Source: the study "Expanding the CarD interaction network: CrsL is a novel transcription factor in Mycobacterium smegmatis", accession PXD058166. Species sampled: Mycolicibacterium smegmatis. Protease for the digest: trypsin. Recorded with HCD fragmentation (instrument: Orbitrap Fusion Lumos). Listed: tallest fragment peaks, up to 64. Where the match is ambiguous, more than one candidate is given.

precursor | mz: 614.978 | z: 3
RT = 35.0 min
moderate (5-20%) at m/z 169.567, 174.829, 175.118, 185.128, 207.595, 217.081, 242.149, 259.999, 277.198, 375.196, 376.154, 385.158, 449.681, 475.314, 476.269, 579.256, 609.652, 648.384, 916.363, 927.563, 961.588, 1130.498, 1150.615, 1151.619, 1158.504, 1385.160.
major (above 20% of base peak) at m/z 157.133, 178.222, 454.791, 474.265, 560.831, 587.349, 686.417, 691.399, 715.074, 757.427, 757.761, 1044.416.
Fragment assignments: y1 = 175.118; y3 = 375.196; b7-H2O^2 = 385.158; b8-H2O^2 = 449.681; y4 = 474.265; b10^2 = 579.256; y5 = 587.349; y6 = 686.417; b8 = 916.363; y8 = 927.563; b9 = 1044.416
Assignment: RDPDDTSEQLVIVAER 0.90
Calculated mass: 1841.9119 Da | Share of listed intensity explained: 31% | Protein: Long-chain-fatty-acid--AMP ligase FadD32 (fadD32, A0R618) | Residues: 540-555 | Measured neutral mass: 1841.912 Da | Residues whose order the peaks leave open: R1-E8, A14-E15